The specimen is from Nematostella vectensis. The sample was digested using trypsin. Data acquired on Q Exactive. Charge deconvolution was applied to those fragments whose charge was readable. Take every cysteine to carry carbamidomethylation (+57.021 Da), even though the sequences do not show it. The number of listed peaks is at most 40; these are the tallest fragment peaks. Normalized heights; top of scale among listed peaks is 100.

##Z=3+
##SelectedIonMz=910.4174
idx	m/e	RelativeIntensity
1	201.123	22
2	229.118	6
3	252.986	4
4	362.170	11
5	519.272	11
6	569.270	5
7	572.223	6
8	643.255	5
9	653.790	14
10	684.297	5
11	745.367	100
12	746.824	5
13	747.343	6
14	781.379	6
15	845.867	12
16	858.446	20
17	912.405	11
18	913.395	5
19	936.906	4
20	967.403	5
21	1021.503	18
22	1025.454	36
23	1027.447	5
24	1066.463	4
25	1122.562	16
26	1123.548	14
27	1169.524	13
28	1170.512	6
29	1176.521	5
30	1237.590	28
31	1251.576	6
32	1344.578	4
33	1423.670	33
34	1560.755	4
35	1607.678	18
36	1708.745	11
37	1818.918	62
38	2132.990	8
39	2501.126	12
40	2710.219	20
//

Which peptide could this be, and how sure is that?
1. DISSGHSIDWAHWDTYIPELACR (prob. 99%)

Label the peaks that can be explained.
y4 = 519.272; y6 = 745.367; y7 = 858.446; y8 = 1021.503; y9 = 1122.562; y10 = 1237.590; y11 = 1423.670; y17 = 2132.990; y21 = 2501.126; b2 = 229.118; b7 = 684.297; b9 = 912.405; b11 = 1169.524; b12^2 = 653.790; b13^2 = 746.824; b14 = 1607.678; b15 = 1708.745; b15-18^2 = 845.867; a2 = 201.123